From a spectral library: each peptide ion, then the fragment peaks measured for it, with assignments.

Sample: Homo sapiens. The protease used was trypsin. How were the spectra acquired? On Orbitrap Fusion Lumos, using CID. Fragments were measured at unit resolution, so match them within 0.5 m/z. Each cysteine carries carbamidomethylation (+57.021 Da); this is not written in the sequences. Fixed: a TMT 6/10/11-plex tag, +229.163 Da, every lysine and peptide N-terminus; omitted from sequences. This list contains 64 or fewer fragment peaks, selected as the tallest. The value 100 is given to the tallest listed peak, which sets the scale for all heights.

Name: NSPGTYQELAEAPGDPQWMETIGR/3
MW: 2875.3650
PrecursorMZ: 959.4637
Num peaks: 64
344.17 3 b1
431.25 8 b2
446.32 5 y4
544.67 3
545.28 3
553.99 40 b8^2
559.37 5 y9^2
575.29 3 y5
601.53 3
610.50 40 b9^2
637.00 6
645.99 49 b10^2
646.90 4
651.70 3
676.39 3
686.35 7 b5
694.13 100 y12^2
702.00 6
706.38 7 y6
707.26 3 y6 13C
710.28 28 b11^2
710.90 31
729.31 13 y13^2
729.93 20
737.04 5 b12-H2O^2
746.12 60 b12^2
794.10 4
814.12 9 b14-H2O^2
849.41 9 b6
850.39 6 b6 13C
877.57 3
892.41 5 y7
934.57 5
941.50 4 y17-H2O^2
977.48 5 b7
978.50 3 b7 13C
1086.41 9 b18^2
1106.51 10 b8
1107.51 9 b8 13C
1117.55 21 y9
1118.52 16 y9 13C
1127.40 4
1138.44 3
1164.77 15
1219.61 11 b9
1220.60 10 b9 13C
1232.57 7 y10
1233.55 5 y10 13C
1289.56 4 y11
1290.65 8 b10
1291.59 5 b10 13C
1314.61 44
1323.49 12 b22^2
1386.61 73 y12
1387.61 81
1388.62 13
1419.67 14 b11
1420.64 14 b11 13C
1457.67 7 y13
1458.67 8
1490.66 37 b12
1491.67 39 b12 13C
1492.67 5
1760.75 3
Confidence: near certain, 99%